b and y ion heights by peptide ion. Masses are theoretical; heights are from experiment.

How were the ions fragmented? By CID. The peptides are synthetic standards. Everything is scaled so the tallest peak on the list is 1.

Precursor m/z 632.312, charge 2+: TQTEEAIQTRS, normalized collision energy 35
230.114(0.19) "b2"
262.151(0.07) "y2"
331.161(0.04) "b3"
363.199(0.20) "y3"
460.204(0.05) "b4"
491.257(0.45) "y4"
517.759(0.02) "y9^2+"
579.791(1.00) "b10^2+"
581.789(0.02) "y10^2+"
589.246(0.08) "b5"
604.341(0.34) "y5"
660.284(0.06) "b6"
675.378(0.18) "y6"
773.368(0.18) "b7"
804.421(0.14) "y7"
901.426(0.11) "b8"
933.464(0.14) "y8"
1002.474(0.06) "b9"
1034.511(0.52) "y9"

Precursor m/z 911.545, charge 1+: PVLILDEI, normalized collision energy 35
310.213(0.15) "b3"
423.297(0.31) "b4"
489.255(0.03) "y4"
536.381(0.29) "b5"
602.340(0.13) "y5"
651.408(0.56) "b6"
715.424(0.10) "y6"
780.450(1.00) "b7"
814.492(0.01) "y7"

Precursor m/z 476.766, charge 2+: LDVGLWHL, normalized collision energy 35
229.118(0.47) "b2"
269.161(0.07) "y2"
328.187(0.23) "b3"
362.711(0.24) "y6^2+"
385.208(0.11) "b4"
411.219(0.16) "b7^2+"
420.224(0.03) "y7^2+"
455.240(0.50) "y3"
498.292(0.23) "b5"
568.324(0.16) "y4"
625.346(0.87) "y5"
684.372(0.04) "b6"
724.414(1.00) "y6"
821.430(0.07) "b7"
839.441(0.10) "y7"

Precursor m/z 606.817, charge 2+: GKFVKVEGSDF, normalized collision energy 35
186.124(0.10) "b2"
281.113(0.08) "y2"
333.192(0.10) "b3"
368.145(0.01) "y3"
394.737(0.02) "b7^2+"
425.167(0.07) "y4"
432.261(0.20) "b4"
440.724(0.02) "y8^2+"
466.764(0.01) "b9^2+"
514.258(0.01) "y9^2+"
524.277(1.00) "b10^2+"
554.209(0.24) "y5"
560.355(0.10) "b5"
578.306(0.04) "y10^2+"
653.278(0.09) "y6"
659.424(0.17) "b6"
781.373(0.33) "y7"
788.466(0.26) "b7"
845.488(0.05) "b8"
880.441(0.35) "y8"
932.520(0.12) "b9"
1027.510(0.69) "y9"
1047.547(0.08) "b10"

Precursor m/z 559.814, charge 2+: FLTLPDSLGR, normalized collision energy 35
232.140(0.01) "y2"
261.160(0.17) "b2"
322.672(0.03) "y6^2+"
345.224(0.02) "y3"
362.207(0.14) "b3"
379.214(0.01) "y7^2+"
429.738(0.11) "y8^2+"
432.257(0.03) "y4"
475.292(0.20) "b4"
486.280(0.02) "y9^2+"
547.283(0.01) "y5"
644.336(1.00) "y6"
757.420(0.14) "y7"
858.468(0.66) "y8"
887.487(0.01) "b8"
971.552(0.01) "y9"

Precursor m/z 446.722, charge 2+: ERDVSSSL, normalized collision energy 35
132.102(0.19) "y1"
219.134(0.58) "y2"
286.151(0.06) "b2"
306.166(0.23) "y3"
337.659(0.05) "b6^2+"
381.175(0.23) "b7^2+"
382.201(0.03) "y7^2+"
393.198(0.25) "y4"
401.178(0.08) "b3"
492.266(0.03) "y5"
500.246(0.41) "b4"
587.278(0.44) "b5"
607.293(0.06) "y6"
674.310(0.69) "b6"
761.342(1.00) "b7"
763.394(0.03) "y7"

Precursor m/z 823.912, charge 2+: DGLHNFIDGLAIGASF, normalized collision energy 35
253.118(0.09) "y2"
324.155(0.02) "y3"
381.177(0.14) "y4"
423.199(0.02) "b4"
494.261(0.25) "y5"
537.242(0.02) "b5"
565.298(0.17) "y6"
577.285(0.10) "b11^2+"
633.828(0.09) "b12^2+"
662.338(0.16) "b13^2+"
678.382(0.05) "y7"
681.346(0.01) "y13^2+"
684.310(0.22) "b6"
697.857(0.25) "b14^2+"
735.404(0.07) "y8"
737.888(0.02) "y14^2+"
741.373(0.51) "b15^2+"
766.399(0.05) "y15^2+"
797.394(0.64) "b7"
850.430(0.33) "y9"
912.421(0.11) "b8"
963.515(0.08) "y10"
969.442(0.09) "b9"
1082.526(0.37) "b10"
1110.583(0.03) "y11"
1153.564(0.59) "b11"
1224.626(0.02) "y12"
1266.648(1.00) "b12"
1323.669(0.09) "b13"
1361.685(0.01) "y13"
1394.706(0.18) "b14"